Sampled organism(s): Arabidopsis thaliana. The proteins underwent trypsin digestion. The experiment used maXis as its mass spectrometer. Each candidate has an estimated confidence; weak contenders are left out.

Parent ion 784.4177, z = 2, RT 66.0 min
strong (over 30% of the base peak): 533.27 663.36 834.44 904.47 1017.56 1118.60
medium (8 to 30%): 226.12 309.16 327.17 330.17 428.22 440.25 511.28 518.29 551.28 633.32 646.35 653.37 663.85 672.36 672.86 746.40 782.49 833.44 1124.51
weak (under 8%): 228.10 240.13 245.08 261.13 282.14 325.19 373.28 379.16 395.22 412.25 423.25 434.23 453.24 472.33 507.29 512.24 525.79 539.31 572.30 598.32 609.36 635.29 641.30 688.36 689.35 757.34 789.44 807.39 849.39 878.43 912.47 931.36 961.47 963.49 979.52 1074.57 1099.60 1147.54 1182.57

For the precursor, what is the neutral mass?
1566.821 Da; that is (m/z − 1.00728) times 2.

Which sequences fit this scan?
#1 (pyro)-QIPQTLASIDTLER (prob. 0.99)

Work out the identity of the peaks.
226.12 [int(PQ)], 309.16 [int(PQT-H2O)], 327.17 [int(PQT)], 440.25 [int(IPQT)], 518.29 [y4+], 533.27 [b5-H2O+], 551.28 [b5+], 598.32 [int(PQTLAS)], 633.32 [y5+], 646.35 [b6-H2O+], 663.36 [y12-H2O++], 663.85 [y12-NH3++], 672.36 [y12++], 672.86 [y12++ isotope], 746.40 [y6+], 833.44 [y7+], 904.47 [y8+], 1017.56 [y9+], 1118.60 [y10+]

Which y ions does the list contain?
y4, y5, y6, y7, y8, y9, y10 and y12.